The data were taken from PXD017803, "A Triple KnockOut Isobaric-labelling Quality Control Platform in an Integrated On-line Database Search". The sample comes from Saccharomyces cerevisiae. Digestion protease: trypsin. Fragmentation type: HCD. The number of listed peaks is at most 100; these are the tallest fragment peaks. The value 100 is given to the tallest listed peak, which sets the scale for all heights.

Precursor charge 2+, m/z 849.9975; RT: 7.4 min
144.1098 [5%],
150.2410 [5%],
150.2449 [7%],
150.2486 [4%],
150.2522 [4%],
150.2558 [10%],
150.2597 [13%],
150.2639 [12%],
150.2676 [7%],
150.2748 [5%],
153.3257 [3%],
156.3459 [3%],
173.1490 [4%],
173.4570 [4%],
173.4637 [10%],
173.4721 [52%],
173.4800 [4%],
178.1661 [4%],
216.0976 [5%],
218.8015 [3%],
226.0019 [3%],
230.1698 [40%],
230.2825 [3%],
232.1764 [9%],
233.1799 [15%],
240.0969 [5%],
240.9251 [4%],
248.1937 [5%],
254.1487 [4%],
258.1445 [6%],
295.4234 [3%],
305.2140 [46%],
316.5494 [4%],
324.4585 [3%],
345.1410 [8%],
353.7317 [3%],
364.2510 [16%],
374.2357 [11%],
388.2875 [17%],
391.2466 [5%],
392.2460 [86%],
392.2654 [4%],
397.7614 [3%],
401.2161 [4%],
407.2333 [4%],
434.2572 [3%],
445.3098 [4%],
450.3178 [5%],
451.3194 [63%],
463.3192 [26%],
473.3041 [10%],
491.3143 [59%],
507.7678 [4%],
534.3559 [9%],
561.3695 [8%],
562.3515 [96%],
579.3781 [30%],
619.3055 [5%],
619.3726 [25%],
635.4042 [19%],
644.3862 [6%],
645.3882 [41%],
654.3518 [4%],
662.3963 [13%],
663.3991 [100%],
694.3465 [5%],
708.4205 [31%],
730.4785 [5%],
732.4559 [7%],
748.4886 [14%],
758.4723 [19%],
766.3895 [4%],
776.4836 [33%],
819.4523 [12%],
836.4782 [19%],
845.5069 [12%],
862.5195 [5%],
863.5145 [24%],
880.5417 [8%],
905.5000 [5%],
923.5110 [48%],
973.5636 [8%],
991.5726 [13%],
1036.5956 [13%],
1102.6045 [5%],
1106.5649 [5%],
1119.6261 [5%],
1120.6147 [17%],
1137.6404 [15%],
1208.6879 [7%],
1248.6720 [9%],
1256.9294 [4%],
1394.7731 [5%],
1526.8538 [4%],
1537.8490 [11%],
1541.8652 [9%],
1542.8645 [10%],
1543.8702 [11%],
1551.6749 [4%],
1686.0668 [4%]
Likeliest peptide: [+304.2054]-SVATISQEQK[+304.2054]
Reliability: 0.99
Modified residues: an iTRAQ 8-plex tag on the N-terminus and an iTRAQ 8-plex tag on K10 | Chemical formula: C59[13C]14H127N19[15N]2O24 | Calculated mass: 1697.9773 Da | Share of listed intensity explained: 66% | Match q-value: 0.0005 | Observed mass: 1697.980 Da | Order taken from the database: none
Fragment matches:
internal SQ 216.0976
cleaved tag 305.2140
internal SQE 345.1410
a1 364.2510
b1 392.2460
y1 451.3194
a2 463.3192
b2-H2O 473.3041
b2 491.3143
a3 534.3559
y2-H2O 561.3695
b3 562.3515
y2 579.3781
a4 635.4042
b4-H2O 645.3882
b4 663.3991
y3 708.4205
a5 748.4886
b5-H2O 758.4723
b5 776.4836
y4-NH3 819.4523
y4 836.4782
b6-H2O 845.5069
b6 863.5145
y5-H2O 905.5000
y5 923.5110
b7-H2O 973.5636
b7 991.5726
y6 1036.5956
b8-H2O 1102.6045
y7-H2O 1119.6261
b8 1120.6147
y7 1137.6404
y8 1208.6879
b9 1248.6720